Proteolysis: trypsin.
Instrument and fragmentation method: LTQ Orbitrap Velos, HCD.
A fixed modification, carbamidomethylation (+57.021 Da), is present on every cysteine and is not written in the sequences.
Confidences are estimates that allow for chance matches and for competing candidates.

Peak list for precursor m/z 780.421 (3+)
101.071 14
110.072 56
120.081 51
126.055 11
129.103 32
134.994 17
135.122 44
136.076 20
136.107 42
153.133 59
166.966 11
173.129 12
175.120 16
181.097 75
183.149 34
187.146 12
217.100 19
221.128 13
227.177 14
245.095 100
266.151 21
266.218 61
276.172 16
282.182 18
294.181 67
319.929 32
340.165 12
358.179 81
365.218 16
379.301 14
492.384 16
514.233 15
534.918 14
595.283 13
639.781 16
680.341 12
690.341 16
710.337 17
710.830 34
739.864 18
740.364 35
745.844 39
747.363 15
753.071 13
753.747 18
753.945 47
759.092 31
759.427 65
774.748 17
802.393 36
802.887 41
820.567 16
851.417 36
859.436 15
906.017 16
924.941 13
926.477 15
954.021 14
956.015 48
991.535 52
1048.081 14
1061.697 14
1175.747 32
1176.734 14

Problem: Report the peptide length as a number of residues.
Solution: Its length is 21 residues.

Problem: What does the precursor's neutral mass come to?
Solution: 2338.241 Da, from (m/z − 1.00728) × 3.

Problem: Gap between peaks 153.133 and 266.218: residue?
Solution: The observed gap, 113.085, agrees with the residue mass of leucine or isoleucine (L/I), 113.084.

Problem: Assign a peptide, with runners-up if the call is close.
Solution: M[+15.9949]PLATSTDHGHNLQTVQLLIK[+6.0201] (very high)

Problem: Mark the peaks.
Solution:
101.071	imm Q
110.072	imm H
135.122	y1-H2O+
136.107	y1-NH3+
153.133	y1+
181.097	b2-CH4SO+
217.100	a2+
227.177	internal-LL
245.095	b2+
266.218	y2+
282.182	internal-PLA
294.181	b3-CH4SO+
340.165	b3-H2O+
358.179	b3+
365.218	b4-CH4SO+
379.301	y3+
492.384	y4+
514.233	b10++
639.781	b12++
753.945	y13++
759.092	p-CH4SO+++
759.427	p-CH4SO+++ M+1
774.748	p-NH3+++
820.567	y7+
851.417	b16-H2O++
956.015	y17++
991.535	y18++
1048.081	y19++
1061.697	y9+
1175.747	y10+

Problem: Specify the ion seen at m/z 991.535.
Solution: The peak at m/z 991.535 comes from y18++, that is, the last 18 residues (ATSTDHGHNLQTVQLLIK), charge 2+.

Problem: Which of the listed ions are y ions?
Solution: y1, y2, y3, y4, y7, y9, y10, y13, y17, y18 and y19.

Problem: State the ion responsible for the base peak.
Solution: The peak at m/z 245.095 is b2+: the first 2 residues (MP), charge 1+.